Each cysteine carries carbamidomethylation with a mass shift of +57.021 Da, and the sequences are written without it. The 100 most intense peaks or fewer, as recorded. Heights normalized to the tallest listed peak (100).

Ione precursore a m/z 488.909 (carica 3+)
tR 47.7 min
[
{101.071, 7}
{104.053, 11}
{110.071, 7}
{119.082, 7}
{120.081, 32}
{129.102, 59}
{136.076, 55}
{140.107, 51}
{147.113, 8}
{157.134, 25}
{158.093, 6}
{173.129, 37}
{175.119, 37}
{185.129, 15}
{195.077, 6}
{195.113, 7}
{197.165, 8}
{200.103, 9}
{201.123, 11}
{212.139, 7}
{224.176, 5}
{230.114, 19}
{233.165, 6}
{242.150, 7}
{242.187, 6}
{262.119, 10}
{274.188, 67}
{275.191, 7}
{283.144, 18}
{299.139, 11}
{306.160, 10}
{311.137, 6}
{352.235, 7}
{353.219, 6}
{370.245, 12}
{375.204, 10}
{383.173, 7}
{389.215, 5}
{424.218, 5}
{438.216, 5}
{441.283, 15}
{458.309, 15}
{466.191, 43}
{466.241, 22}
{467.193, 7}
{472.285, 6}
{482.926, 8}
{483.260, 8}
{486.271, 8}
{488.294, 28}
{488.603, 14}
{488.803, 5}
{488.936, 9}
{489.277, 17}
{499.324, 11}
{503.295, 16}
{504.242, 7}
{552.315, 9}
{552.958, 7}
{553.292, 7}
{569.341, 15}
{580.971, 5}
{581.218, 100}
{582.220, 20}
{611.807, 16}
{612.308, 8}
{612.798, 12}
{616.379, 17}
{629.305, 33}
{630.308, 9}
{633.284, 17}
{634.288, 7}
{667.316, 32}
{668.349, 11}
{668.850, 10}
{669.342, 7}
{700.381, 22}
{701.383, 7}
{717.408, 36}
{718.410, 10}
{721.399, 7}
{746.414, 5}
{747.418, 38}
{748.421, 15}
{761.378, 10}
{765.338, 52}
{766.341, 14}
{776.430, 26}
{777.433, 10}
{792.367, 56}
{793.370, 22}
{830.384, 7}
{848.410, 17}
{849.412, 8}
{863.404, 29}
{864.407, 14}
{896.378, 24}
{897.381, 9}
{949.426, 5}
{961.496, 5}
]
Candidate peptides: {"KLQAQMK[Propionyl]DCMR": "90%"}
Formula: C59H105N19O18S3; Cleavages seen: 9 of 10; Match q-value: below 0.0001; Protein match: Myosin-9 (MYH9, P35579); Precursor neutral mass: 1463.705 Da; Stretches of unproven order: K1-L2
Peak identities:
  175.119 y1
  306.160 y2
  466.191 y3
  581.218 y4
  765.338 y5
  383.173 y5++
  896.378 y6
  242.187 b2
  370.245 b3
  441.283 b4
  569.341 b5
  700.381 b6
  158.093 y1-NH3
  224.176 b2-H2O
  352.235 b3-H2O
  353.219 b3-NH3
  212.139 b4-H2O++
  552.315 b5-NH3
  101.071 imm(Q)
  104.053 imm(M)
  467.193 y3 13C
  582.220 y4 13C
  701.383 b6 13C
  766.341 y5 13C
  897.381 y6 13C

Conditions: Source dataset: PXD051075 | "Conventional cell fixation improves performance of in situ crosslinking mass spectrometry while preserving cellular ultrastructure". The study's record names Escherichia coli and Homo sapiens. Recorded for this sample: strain: A549; material: cells; treatment: 4% formaldehyde fixation; dose: 1 mM labeling reagent; time: 30 min labeling; medium: Ham's F-12K with 10% FBS. Digestion of the proteins employed trypsin. Spectra were recorded on Orbitrap Eclipse using HCD fragmentation.